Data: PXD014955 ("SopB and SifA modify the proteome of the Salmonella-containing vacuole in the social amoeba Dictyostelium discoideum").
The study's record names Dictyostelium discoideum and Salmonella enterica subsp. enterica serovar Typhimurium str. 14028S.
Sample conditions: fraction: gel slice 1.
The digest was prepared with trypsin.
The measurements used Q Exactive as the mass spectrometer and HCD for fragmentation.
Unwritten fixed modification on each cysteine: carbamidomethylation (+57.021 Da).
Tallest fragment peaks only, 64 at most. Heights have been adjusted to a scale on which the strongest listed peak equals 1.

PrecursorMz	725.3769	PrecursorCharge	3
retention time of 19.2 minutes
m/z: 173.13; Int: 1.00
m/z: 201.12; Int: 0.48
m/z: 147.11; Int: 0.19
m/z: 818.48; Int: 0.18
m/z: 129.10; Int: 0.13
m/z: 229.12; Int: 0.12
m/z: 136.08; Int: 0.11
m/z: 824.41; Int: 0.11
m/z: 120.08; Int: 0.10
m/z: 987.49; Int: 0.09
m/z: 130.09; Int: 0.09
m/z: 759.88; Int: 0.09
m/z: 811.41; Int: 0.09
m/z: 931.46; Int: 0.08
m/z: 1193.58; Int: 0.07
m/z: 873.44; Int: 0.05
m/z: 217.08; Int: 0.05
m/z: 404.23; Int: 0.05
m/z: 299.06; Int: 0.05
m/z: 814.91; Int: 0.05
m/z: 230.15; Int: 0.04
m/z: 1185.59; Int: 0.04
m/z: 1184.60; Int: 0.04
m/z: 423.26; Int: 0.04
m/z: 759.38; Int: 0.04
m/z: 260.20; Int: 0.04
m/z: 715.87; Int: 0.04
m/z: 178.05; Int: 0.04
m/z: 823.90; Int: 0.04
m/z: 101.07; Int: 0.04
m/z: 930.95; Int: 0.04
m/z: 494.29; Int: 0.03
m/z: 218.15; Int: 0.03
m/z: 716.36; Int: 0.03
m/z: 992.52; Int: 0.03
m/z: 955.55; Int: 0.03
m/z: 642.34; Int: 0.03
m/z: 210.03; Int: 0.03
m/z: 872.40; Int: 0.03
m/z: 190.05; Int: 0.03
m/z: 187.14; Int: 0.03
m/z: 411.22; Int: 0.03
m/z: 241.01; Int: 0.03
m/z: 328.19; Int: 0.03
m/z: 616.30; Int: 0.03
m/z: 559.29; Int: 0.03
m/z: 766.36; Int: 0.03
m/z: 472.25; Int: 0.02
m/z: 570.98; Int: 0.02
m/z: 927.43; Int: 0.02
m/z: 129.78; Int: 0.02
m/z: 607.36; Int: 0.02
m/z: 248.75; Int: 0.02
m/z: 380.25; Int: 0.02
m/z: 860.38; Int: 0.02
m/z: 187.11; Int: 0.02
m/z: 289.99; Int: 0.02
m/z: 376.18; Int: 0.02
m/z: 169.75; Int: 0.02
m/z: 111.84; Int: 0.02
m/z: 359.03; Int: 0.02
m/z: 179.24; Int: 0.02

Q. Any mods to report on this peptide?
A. Nope.

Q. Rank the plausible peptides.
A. TVLDVESFVNDHPGGLAYIK
Chance of being right: 0.99
Competing matches: n/a

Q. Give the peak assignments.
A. 120.08 (immonium F) | 129.10 (y1-18) | 130.09 (y1-17) | 136.08 (immonium Y) | 147.11 (y1) | 173.13 (a2) | 201.12 (b2) | 217.08 (int ES) | 229.12 (int LD) | 260.20 (y2) | 328.19 (int VLD) | 411.22 (b4-18) | 423.26 (y3) | 494.29 (y4) | 642.34 (y12^2) | 715.87 (y13^2) | 759.38 (y14^2) | 814.91 (y15-18^2) | 818.48 (y8) | 823.90 (y15^2) | 873.44 (y16^2) | 930.95 (y17^2) | 955.55 (y9) | 987.49 (y18^2) | 1184.60 (y11)

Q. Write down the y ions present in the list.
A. y1, y2, y3, y4, y8, y9, y11, y12, y13, y14, y15, y16, y17 and y18.

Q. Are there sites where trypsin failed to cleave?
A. Missed sites: 0.